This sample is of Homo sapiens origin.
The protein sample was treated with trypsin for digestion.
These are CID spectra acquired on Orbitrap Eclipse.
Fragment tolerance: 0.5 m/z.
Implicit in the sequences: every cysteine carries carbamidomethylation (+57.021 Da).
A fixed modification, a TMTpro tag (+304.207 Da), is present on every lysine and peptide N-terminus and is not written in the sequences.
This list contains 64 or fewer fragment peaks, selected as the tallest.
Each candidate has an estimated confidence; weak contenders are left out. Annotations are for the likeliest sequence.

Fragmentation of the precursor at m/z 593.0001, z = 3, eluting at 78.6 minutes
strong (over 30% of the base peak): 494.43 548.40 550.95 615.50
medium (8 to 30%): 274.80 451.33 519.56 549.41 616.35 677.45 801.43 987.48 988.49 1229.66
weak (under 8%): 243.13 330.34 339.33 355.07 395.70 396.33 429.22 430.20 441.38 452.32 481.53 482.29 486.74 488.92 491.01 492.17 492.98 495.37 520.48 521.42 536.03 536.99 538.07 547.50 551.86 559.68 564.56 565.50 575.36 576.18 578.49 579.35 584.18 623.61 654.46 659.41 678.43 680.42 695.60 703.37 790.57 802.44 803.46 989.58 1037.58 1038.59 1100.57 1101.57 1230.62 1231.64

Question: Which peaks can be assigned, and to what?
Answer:
- y2^2+, 274.80
- y3^2+, 339.33
- y1, 451.33
- y1 iso1, 452.32
- b5^2+, 494.43
- y2, 548.40
- y2 iso1, 549.41
- b6^2+, 550.95
- b7^2+, 615.50
- y3, 677.45
- y3 iso1, 678.43
- b4, 801.43
- b4 iso1, 802.44
- b5, 987.48
- b5 iso1, 988.49
- b6, 1100.57
- b6 iso1, 1101.57
- b7, 1229.66
- b7 iso1, 1230.62

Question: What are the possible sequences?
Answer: GEYFWLEPK, probability 0.99

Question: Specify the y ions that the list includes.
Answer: y1, y2 and y3.

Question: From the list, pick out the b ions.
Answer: b4, b5, b6 and b7.